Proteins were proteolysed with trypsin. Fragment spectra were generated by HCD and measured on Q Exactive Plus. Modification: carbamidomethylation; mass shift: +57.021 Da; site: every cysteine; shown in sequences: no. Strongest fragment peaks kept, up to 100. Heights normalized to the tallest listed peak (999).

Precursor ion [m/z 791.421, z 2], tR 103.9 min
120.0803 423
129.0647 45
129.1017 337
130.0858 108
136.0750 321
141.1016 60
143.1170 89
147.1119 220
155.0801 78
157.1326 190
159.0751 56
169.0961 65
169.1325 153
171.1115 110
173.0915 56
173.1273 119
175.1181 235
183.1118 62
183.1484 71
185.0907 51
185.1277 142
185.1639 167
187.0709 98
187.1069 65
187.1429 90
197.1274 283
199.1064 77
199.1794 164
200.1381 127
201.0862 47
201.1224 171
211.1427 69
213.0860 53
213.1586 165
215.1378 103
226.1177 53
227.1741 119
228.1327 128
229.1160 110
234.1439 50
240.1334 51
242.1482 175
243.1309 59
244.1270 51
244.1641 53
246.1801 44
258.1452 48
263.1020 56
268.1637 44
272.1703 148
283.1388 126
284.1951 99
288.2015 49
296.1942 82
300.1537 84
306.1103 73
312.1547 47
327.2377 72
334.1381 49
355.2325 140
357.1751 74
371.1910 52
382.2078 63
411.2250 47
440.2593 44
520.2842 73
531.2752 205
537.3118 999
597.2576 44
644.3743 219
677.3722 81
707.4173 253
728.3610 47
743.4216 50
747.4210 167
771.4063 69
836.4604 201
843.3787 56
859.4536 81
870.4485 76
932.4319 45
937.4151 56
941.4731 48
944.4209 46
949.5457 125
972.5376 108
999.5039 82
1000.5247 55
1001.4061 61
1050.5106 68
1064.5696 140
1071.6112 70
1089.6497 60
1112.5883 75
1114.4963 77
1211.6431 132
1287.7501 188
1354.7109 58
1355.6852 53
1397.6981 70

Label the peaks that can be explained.
y1 +R = 175.1181, y2 +P = 272.1703, y4 +PA = 440.2593, y5 +P = 537.3118, y7 +GI = 707.4173, y8 +E = 836.4604, y9 +L = 949.5457, y10 +N[Deamidated] = 1064.5696, y11 +F = 1211.6431, y13 +GE = 1397.6981, b2 +AL = 185.1277, b3 +G = 242.1482, b4 +E = 371.1910, b9 = 932.4319, y5-NH3 = 520.2842, b7-H2O = 728.3610, a2 = 157.1326, internal-GIP = 268.1637, internal-LGE = 300.1537, internal-GEF = 334.1381, imm F = 120.0803

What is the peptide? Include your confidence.
1. ALGEFN[Deamidated]LEGIPPAPR - 99%